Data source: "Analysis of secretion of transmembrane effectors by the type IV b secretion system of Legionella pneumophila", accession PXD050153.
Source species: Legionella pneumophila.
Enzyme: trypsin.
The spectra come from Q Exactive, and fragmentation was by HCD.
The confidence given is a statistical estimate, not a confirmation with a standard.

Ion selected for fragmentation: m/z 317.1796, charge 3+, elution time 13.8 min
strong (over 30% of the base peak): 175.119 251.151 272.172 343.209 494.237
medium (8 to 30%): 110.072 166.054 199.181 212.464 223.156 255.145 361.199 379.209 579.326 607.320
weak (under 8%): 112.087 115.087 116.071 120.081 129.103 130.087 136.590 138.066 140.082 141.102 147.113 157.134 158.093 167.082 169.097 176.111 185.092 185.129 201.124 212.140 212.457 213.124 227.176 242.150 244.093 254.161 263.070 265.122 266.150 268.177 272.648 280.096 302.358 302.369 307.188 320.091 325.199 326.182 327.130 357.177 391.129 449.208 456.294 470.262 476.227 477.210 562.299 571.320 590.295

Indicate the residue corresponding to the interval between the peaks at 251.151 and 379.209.
The observed gap, 128.058, agrees with the residue mass of glutamine (Q), 128.059.

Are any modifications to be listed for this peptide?
No, none to report.

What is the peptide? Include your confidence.
HLQDLAPR
Confidence: confident, 99%
Close rivals: -

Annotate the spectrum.
imm(H) at 110.072, imm(R-NH3) at 112.087, y2 2+ at 136.590, AP-CO internal at 141.102, LA-CO internal at 157.134, y1-NH3 at 158.093, AP internal at 169.097, y1 at 175.119, LA internal at 185.129, a2 at 223.156, LQ internal at 242.150, QD internal at 244.093, b2 at 251.151, y2-H2O at 254.161, y2-NH3 at 255.145, y2 at 272.172, y3-H2O at 325.199, y3-NH3 at 326.182, y3 at 343.209, LQD internal at 357.177, b3-H2O at 361.199, b3 at 379.209, y4 at 456.294, LQDL internal at 470.262, b4-H2O at 476.227, b4-NH3 at 477.210, b4 at 494.237, y5 at 571.320, a5 at 579.326, b5-NH3 at 590.295, b5 at 607.320

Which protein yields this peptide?
Protoporphyrinogen oxidase (I8Y58_002106, A0AAN5R5N5), residues 178 to 185 (other genes whose proteins hold it: 5).

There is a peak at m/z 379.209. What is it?
m/z 379.209: b3, the first 3 residues (HLQ), charge 1+.

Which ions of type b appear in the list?
b2, b3, b4 and b5.